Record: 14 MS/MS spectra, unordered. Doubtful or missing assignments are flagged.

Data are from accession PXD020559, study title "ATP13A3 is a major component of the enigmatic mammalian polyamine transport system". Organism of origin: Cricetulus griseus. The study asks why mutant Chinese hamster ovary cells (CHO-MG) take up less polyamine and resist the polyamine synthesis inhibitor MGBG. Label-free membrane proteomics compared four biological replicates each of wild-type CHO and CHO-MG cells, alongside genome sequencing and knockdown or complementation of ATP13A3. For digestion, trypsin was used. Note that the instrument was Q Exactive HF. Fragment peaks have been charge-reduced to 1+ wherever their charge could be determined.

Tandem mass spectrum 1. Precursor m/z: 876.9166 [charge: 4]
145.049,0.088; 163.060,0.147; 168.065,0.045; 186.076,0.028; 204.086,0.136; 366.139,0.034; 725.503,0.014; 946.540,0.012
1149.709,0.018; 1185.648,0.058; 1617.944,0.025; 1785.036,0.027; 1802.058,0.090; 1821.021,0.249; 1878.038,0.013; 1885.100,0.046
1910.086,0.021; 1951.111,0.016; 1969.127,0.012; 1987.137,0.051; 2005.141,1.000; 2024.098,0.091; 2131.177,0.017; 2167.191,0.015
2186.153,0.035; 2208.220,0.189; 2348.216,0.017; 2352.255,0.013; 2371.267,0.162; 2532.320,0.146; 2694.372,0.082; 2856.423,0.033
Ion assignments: nothing assigned
Match: unassigned

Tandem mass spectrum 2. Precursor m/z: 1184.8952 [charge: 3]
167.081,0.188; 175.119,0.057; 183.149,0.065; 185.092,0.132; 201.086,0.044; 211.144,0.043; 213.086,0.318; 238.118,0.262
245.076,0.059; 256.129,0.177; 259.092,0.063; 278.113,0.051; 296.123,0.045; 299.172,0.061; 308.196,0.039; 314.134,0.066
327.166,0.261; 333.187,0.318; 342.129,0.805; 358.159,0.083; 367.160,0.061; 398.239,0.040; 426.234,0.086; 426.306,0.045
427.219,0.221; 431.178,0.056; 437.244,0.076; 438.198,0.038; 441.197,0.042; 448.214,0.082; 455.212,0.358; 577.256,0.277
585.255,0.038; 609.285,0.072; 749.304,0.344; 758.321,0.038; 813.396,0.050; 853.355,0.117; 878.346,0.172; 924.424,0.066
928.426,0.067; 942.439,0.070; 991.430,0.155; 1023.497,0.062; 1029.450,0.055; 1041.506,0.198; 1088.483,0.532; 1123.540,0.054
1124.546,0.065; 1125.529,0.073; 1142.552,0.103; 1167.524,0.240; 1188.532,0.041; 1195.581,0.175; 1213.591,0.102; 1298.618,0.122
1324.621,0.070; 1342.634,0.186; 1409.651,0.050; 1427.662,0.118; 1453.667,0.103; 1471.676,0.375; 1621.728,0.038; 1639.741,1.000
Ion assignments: y1 at 175.119; y3 at 333.187; y12 at 1409.651; b2 at 201.086
Match: AEHLKGHSITHLGTKPFEC[Carbamidomethyl]PVEGC[Carbamidomethyl]C[Carbamidomethyl]ARFSAR
Conf.: outside chance, 15%
Could also be: EEPQTVPEM[Oxidation]PGETPPLSPIDM[Oxidation]ESQERIKAER, outside chance, 15%

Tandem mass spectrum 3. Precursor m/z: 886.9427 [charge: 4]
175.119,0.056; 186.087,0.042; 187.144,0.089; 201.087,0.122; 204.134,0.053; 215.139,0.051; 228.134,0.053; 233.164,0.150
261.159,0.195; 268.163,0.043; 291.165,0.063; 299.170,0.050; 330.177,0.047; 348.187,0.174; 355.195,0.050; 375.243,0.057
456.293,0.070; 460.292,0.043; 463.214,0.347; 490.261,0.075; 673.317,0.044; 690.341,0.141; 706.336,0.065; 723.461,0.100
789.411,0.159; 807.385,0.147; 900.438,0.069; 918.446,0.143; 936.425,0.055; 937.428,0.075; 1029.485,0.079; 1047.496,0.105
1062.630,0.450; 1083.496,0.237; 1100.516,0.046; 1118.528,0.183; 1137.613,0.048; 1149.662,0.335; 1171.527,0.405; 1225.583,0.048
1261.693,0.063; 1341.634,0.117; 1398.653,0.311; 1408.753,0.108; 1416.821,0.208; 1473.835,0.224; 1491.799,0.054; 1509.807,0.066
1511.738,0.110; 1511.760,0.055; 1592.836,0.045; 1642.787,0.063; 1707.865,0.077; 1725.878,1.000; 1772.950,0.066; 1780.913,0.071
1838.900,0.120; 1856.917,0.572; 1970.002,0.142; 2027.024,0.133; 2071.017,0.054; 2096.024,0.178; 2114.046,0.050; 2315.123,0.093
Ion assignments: nothing assigned
Match: no peptide assigned

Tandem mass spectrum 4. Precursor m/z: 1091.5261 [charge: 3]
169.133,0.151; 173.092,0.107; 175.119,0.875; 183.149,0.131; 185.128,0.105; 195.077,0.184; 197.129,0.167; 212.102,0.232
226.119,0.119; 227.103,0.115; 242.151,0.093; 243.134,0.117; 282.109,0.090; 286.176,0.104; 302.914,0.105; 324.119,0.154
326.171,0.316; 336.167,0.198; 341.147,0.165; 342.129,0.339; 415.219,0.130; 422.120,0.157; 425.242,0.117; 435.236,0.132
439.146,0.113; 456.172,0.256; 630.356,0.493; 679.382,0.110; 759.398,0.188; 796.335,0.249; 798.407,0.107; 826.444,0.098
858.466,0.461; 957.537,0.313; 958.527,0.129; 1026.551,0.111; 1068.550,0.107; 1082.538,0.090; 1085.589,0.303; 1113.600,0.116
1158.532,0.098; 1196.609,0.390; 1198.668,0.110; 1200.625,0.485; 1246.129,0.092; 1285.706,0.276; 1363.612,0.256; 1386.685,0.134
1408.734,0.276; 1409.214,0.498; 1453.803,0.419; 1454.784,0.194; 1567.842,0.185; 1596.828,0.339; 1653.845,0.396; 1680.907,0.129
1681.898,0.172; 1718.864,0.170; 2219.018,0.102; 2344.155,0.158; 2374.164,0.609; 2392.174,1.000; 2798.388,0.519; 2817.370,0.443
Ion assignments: nothing assigned
Match: unassigned

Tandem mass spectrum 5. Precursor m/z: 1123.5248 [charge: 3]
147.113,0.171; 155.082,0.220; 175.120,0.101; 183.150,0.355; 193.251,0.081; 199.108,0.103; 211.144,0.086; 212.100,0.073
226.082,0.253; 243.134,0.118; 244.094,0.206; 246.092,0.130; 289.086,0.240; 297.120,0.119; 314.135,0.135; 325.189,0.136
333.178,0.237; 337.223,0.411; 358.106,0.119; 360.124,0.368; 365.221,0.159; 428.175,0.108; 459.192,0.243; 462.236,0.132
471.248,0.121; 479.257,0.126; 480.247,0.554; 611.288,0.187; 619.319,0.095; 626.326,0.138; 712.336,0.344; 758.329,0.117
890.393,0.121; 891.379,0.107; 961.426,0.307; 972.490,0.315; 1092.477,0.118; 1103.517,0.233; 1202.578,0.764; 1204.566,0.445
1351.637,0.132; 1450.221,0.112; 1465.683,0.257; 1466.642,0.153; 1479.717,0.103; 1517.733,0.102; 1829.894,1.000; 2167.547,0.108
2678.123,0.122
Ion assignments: nothing assigned
Match: unassigned

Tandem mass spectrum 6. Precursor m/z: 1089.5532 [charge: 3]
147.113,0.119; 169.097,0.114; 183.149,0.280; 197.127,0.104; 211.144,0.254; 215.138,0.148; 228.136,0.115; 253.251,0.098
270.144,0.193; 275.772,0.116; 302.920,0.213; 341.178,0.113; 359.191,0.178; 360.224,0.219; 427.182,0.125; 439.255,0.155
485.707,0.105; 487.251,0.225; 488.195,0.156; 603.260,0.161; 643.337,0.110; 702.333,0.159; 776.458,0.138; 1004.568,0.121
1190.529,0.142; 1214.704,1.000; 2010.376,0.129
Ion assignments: y1 at 147.113; y3 at 360.224; y7 at 776.458; y9 at 1004.568; y11 at 1214.704; b4 at 359.191; b5 at 487.251; b3-H2O at 270.144; b4-H2O at 341.178; PL-CO internal at 183.149; VP internal at 197.127; PL internal at 211.144; PLLD internal at 439.255; PQMM[Oxidation]V internal at 603.260; PQMM[Oxidation]VV internal at 702.333
Match: SSLAQPQMM[Oxidation]VVSDVADMFVPLLDGFLVNVK
Conf.: outside chance, 20%
Could also be: SSLAQPQM[Oxidation]MVVSDVADMFVPLLDGFLVNVK, outside chance, 20%; SSLAQPQMMVVSDVADM[Oxidation]FVPLLDGFLVNVK, outside chance, 20%

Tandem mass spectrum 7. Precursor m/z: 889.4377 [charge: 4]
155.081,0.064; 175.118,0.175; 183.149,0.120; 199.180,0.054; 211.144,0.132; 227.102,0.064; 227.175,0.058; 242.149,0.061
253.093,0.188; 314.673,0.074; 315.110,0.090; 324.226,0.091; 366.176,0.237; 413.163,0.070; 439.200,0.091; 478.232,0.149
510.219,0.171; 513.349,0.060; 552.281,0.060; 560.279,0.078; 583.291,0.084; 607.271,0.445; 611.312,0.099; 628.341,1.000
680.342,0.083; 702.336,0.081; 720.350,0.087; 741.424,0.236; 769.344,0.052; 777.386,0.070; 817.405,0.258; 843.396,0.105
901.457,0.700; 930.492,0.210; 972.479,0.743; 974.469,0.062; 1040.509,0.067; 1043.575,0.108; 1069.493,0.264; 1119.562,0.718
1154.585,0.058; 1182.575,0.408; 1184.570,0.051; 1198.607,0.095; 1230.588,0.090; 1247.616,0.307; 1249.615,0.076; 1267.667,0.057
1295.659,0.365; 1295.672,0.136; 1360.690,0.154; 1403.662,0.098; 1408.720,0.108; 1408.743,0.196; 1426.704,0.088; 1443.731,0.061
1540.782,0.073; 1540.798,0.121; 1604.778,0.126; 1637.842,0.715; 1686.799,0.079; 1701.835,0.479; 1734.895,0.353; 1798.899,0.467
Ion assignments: y1 at 175.118; y5 at 628.341; y5++ at 314.673; y6 at 741.424; y7 at 901.457; y9 at 1119.562; y10 at 1247.616; y11 at 1360.690; y13 at 1604.778; y14 at 1701.835; y15 at 1798.899; b2 at 253.093; b3 at 366.176; b5 at 560.279; b8 at 843.396; b10 at 1069.493; b11 at 1182.575; b12 at 1295.659; b13 at 1408.743; y5-NH3 at 611.312; y8-NH3++ at 478.232; y10-NH3 at 1230.588; y12-CH4SO at 1443.731; y13-CH4SO at 1540.782; y14-CH4SO at 1637.842; y15-CH4SO at 1734.895; a11 at 1154.585; a12 at 1267.667; PG internal at 155.081; LP-CO internal at 183.149; LI-CO internal at 199.180; LP internal at 211.144; EP internal at 227.102; LI internal at 227.175; IQ internal at 242.149; C[Carbamidomethyl]GP internal at 315.110; PLI internal at 324.226; PGEE internal at 413.163; PPPM[Oxidation] internal at 439.200; PPGEE internal at 510.219; PPPM[Oxidation]I internal at 552.281; PPM[Oxidation]IQ internal at 583.291; PPPGEE internal at 607.271; PPPM[Oxidation]IQ internal at 680.342
Match: DHLPPPGEEPLILMC[Carbamidomethyl]GPPPM[Oxidation]IQFAC[Carbamidomethyl]LPNLER
Conf.: favoured, 80%
Could also be: DHLPPPGEEPLILM[Oxidation]C[Carbamidomethyl]GPPPMIQFAC[Carbamidomethyl]LPNLER, outside chance, 20%

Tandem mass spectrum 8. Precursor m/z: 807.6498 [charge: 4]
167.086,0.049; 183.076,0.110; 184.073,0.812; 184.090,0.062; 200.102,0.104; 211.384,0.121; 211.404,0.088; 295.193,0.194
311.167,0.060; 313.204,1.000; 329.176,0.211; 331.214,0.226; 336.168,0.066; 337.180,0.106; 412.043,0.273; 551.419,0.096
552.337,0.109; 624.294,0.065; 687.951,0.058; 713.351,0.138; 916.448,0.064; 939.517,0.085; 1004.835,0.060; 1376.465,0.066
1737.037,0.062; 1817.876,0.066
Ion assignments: y6++ at 337.180; y11++ at 624.294; y17++ at 916.448; b2 at 200.102; b2-NH3 at 183.076
Match: AQESLVNVGQQLESALQGQQESTEEAANLR
Conf.: uncertain, 60%
Could also be: none found

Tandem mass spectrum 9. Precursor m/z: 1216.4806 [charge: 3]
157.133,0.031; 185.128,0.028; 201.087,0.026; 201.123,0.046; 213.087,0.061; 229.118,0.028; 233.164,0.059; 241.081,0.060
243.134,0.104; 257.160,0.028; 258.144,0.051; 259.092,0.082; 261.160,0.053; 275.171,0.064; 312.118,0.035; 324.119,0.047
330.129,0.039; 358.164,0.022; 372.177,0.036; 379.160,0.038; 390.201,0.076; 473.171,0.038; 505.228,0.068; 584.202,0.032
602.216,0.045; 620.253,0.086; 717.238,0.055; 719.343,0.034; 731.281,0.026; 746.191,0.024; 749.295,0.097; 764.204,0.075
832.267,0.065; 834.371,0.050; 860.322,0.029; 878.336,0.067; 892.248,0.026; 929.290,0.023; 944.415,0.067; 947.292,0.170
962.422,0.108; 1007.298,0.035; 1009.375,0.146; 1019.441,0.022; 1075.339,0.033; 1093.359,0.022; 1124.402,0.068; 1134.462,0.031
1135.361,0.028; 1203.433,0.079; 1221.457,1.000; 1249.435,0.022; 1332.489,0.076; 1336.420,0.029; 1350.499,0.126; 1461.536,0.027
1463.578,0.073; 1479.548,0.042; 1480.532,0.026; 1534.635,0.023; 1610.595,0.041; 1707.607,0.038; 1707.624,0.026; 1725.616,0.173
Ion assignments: nothing assigned
Match: not identified

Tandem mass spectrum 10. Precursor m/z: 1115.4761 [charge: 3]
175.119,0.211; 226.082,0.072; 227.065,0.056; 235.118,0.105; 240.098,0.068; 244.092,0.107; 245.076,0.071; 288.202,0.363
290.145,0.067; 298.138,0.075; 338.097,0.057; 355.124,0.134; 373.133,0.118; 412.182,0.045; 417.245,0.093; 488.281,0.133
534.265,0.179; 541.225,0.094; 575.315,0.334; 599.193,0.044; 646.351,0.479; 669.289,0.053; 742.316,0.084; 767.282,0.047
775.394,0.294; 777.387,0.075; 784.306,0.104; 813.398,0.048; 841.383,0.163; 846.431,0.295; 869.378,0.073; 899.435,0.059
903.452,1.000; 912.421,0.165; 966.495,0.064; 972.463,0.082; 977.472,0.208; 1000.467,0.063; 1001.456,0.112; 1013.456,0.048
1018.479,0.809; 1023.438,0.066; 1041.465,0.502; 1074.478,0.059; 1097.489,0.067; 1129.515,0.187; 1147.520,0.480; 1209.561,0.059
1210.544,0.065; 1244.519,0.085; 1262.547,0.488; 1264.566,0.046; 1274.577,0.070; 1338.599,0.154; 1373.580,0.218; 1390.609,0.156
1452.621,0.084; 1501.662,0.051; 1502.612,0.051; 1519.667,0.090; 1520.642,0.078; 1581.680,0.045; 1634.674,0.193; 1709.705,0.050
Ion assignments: y1 at 175.119; y2 at 290.145; y14 at 1520.642; y20++ at 1074.478; y10-NH3 at 1129.515
Match: [Acetyl]-M[Oxidation]ETDIDDRYGDLDARGDSDVPEM[Oxidation]PLSSDR
Conf.: uncertain, 40%
Could also be: TPRGAGTGGSGGYAGSGAGRSTC[Carbamidomethyl]DC[Carbamidomethyl]PNC[Carbamidomethyl]QELER at M+1, outside chance, 20%

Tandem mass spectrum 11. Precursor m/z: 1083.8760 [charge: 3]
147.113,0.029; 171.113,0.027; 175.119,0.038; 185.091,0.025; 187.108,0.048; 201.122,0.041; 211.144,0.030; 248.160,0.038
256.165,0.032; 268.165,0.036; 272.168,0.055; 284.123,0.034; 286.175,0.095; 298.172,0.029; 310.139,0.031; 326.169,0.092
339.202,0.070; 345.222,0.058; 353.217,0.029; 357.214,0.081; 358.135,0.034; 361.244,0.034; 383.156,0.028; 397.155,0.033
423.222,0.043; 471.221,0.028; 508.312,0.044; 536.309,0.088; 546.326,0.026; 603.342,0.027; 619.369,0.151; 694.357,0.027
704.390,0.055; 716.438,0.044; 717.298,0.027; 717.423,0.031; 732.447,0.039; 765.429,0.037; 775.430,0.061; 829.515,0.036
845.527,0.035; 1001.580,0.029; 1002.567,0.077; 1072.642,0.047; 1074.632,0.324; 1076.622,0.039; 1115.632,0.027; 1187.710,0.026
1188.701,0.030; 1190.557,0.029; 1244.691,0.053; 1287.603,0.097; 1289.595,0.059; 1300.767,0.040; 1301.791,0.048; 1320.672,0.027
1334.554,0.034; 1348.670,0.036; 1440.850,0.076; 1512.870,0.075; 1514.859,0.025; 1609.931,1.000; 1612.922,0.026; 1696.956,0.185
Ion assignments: nothing assigned
Match: unidentified

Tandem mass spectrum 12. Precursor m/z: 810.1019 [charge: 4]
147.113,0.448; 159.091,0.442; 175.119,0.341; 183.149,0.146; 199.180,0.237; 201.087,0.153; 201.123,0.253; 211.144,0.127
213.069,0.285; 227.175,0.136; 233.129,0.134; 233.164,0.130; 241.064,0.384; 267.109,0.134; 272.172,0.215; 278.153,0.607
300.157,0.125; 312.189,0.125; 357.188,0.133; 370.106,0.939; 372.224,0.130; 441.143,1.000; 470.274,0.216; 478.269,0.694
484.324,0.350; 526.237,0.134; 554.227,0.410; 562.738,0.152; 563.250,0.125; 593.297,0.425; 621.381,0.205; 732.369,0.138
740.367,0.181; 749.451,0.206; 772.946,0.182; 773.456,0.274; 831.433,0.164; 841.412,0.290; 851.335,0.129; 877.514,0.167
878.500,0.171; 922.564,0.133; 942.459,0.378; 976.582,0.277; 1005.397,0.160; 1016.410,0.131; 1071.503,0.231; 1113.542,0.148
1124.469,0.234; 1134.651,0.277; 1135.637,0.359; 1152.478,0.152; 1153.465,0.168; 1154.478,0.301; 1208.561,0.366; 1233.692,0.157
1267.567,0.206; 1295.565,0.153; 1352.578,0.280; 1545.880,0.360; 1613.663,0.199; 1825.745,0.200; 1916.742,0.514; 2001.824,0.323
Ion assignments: nothing assigned
Match: none found

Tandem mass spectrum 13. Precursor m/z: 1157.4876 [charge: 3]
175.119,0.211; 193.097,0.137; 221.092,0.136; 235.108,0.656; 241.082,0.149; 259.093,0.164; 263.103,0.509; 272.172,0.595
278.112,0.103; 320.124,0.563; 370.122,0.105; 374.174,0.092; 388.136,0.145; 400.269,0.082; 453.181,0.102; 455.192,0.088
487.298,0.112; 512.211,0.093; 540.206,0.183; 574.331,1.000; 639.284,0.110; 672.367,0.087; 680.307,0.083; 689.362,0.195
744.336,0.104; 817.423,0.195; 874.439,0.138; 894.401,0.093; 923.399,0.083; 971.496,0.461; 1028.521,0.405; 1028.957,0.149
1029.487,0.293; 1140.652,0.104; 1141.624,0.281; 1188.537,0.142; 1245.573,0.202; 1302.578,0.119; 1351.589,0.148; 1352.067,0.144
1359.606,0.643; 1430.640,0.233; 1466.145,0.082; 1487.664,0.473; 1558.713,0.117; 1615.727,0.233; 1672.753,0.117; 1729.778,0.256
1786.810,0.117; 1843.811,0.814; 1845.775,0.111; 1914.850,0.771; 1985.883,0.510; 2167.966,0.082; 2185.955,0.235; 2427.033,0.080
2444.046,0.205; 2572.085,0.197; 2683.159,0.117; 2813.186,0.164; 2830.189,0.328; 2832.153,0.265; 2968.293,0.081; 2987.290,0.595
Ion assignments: nothing assigned
Match: unidentified

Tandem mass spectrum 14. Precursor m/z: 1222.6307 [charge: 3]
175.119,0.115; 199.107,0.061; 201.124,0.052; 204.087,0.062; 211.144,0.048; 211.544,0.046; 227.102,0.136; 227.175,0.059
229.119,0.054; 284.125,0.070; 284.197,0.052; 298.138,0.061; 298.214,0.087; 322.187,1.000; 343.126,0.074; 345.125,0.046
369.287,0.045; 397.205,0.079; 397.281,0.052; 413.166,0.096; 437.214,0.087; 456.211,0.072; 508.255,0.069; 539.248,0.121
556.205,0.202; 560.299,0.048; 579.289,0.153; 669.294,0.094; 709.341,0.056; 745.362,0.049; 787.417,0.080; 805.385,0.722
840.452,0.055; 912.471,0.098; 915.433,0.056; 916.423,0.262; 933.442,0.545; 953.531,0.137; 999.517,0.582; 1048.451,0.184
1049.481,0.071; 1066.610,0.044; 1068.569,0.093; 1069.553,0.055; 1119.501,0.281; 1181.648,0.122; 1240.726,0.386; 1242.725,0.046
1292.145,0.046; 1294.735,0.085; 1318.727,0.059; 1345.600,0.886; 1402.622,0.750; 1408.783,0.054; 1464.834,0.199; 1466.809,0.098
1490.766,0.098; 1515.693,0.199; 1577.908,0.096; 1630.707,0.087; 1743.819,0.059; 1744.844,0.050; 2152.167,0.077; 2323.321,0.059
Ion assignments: nothing assigned
Match: no confident match